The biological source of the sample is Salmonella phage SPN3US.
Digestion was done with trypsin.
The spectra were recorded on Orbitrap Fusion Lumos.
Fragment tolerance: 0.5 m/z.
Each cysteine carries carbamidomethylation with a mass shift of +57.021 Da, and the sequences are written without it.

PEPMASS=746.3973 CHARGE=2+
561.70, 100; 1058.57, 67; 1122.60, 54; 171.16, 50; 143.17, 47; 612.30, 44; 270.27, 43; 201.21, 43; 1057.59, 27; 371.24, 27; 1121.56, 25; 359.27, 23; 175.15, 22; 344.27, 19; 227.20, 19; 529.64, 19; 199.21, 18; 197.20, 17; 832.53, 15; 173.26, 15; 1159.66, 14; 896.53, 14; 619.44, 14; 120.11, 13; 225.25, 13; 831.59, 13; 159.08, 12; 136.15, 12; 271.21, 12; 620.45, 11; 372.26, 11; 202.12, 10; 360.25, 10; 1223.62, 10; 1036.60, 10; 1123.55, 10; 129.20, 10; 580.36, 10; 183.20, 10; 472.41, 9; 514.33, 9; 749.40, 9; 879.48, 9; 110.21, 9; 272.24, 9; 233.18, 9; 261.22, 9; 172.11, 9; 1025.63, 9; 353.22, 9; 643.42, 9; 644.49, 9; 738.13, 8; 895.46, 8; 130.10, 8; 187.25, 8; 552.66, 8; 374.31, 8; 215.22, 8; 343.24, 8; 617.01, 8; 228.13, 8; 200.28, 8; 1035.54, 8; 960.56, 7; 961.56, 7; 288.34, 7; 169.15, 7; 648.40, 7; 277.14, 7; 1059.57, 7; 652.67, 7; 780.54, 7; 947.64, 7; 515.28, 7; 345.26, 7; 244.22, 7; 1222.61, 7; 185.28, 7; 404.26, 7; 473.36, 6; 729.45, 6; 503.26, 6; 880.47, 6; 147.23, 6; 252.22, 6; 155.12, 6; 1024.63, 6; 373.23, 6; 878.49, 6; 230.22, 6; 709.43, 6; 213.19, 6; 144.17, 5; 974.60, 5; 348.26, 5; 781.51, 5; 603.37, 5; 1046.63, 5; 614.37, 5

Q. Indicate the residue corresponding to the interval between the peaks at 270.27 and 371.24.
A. The spacing comes out at 100.97. That corresponds to threonine (T), residue mass 101.05.

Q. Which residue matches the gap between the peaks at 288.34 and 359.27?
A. That is a gap of 70.93, so it matches alanine (A) (residue mass 71.04).

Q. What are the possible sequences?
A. GIVTPEM(+15.99)EFIAIR - 0.99

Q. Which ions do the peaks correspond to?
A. [(120.11, "imm(F)"), (143.17, "a2"), (171.16, "b2"), (175.15, "y1"), (252.22, "b3-H2O"), (270.27, "b3"), (288.34, "y2"), (343.24, "a4"), (353.22, "b4-H2O"), (359.27, "y3"), (371.24, "b4"), (472.41, "y4"), (561.70, "y9(2+)"), (612.30, "y10(2+)"), (619.44, "y5"), (878.49, "y7-NH3"), (895.46, "y7"), (1024.63, "y8"), (1121.56, "y9"), (1222.61, "y10")]

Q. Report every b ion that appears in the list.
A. b2, b3 and b4.

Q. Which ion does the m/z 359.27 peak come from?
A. m/z 359.27 is labelled y3, which refers to the last 3 residues (AIR), charge 1+.

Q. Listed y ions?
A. y1, y2, y3, y4, y5, y7, y8, y9 and y10.